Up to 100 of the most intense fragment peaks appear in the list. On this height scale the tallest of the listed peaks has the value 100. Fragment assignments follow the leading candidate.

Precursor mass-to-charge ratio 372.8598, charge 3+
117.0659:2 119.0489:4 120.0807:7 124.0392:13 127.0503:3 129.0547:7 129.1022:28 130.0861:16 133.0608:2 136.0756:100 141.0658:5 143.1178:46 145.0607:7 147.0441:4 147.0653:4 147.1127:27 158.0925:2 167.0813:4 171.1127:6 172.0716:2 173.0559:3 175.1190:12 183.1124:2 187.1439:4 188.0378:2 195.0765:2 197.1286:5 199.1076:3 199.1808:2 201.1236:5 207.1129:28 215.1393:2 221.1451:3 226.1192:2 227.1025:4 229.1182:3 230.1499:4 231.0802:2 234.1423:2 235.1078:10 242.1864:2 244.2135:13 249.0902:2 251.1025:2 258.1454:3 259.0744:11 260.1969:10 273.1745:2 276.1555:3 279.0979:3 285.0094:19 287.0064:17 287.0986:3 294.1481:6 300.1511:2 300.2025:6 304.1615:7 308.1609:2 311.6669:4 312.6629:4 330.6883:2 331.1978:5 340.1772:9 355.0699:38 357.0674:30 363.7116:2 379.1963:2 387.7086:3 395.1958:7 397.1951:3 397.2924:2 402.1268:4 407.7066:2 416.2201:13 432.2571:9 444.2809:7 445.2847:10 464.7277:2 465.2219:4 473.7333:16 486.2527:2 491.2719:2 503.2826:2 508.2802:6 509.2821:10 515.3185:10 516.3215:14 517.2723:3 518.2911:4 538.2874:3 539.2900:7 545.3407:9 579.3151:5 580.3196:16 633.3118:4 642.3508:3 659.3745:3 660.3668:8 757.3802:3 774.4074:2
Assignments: y1 = 175.12 | y2 = 304.16 | y3 = 432.26 | y4 = 545.34 | y4^2 = 273.17 | y5 = 660.37 | y5^2 = 330.69 | y6 = 774.41 | y6^2 = 387.71 | y7^2 = 416.22 | y8^2 = 473.73 | b2 = 171.11 | y1-NH3 = 158.09 | y5-H2O = 642.35 | y6-NH3 = 757.38 | y6-NH3^2 = 379.20 | y7-NH3^2 = 407.71 | y8-H2O^2 = 464.73 | y8-NH3^2 = 465.22 | a2 = 143.12 | a3 = 258.15
Best candidate: GLDGNDLKER
Reliability: 0.99
Runners-up: none in contention
PTMs: none; Elemental formula: C45H77N15O18; Theoretical neutral mass: 1115.5571 Da; Matched intensity: 20%; Cleavages seen: 8 of 9; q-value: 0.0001; Protein match: Calcium-transporting ATPase (EHI_030830, C4M1F1); Species: Entamoeba histolytica; Measured neutral mass: 1115.558 Da; Stretches of unproven order: G1-L2

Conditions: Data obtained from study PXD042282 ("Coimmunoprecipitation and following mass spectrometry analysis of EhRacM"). The sample comes from Entamoeba histolytica HM-1:IMSS. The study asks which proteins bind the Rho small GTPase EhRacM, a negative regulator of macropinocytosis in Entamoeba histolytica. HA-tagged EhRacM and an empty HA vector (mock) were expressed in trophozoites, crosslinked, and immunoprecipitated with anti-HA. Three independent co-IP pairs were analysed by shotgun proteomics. Digestion protease: trypsin. Acquisition instrument: Orbitrap Fusion Lumos.